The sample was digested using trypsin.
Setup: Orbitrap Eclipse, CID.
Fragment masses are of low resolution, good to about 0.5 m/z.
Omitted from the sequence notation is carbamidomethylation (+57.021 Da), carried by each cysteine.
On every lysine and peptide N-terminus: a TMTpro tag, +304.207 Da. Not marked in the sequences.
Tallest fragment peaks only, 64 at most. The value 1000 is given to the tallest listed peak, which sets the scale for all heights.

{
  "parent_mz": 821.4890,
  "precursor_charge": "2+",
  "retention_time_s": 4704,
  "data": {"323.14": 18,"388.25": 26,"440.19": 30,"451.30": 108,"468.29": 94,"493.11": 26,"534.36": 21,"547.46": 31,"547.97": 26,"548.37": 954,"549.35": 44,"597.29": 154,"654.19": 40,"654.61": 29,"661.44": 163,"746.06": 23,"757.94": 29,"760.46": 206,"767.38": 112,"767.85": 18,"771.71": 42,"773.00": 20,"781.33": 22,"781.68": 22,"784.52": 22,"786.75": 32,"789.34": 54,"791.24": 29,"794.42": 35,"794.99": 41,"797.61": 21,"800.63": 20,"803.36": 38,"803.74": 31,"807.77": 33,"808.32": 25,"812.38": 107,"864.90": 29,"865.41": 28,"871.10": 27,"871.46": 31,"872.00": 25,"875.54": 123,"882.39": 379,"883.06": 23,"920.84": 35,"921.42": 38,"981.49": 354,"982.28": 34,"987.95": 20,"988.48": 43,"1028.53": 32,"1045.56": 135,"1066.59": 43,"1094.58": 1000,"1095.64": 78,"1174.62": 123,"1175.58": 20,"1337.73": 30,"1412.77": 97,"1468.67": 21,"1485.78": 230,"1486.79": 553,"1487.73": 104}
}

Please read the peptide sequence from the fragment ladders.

The neutral mass calculated from the precursor m/z 821.4890 and charge 2+ is 1640.963 Da.

The y series is read from the C-terminus and starts from water plus a proton (19.018):
y1 451.30: +432.28 = K(+304.21)
y2 548.37: +97.07 = P
y3 661.44: +113.07 = L/I
y4 760.46: +99.02 = V
y5 875.54: +115.08 = D
y7 1045.56: +170.02 = perhaps A + V, or G + L/I (order unknown)
y8 1174.62: +129.06 = E
The gap from the last y ion to the whole peptide (MH+) is 467.35, which corresponds to Y with the terminal +304.21

b series, reading in from the N-terminus, initial value a proton (1.007):
b1 468.29: +467.28 = Y with the terminal +304.21
b2 597.29: +129.00 = E
b3 654.19: +56.90 = G
b4 767.38: +113.19 = L/I
b5 882.39: +115.01 = D
b6 981.49: +99.10 = V
b7 1094.58: +113.09 = L/I
Delta mass, final b ion to full peptide (MH+ minus water): 529.38 = perhaps K(+304.21) + P (order unknown)

The peptide YEGLDVLPK is the match, with a theoretical mass of 1640.963 Da. These steps cannot tell L from I.

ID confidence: near certain
Annotated peaks:
1094.58  b7
548.37  y2
882.39  b5
981.49  b6
760.46  y4
661.44  y3
597.29  b2
1045.56  y7
1174.62  y8
875.54  y5
767.38  b4
451.30  y1
812.38  precursor-H2O^2+
468.29  b1
1095.64  b7 iso1
549.35  y2 iso1
1066.59  a7
654.19  b3
1028.53  y7-NH3
440.19  a1
865.41  b5-NH3
1175.58  y8 iso1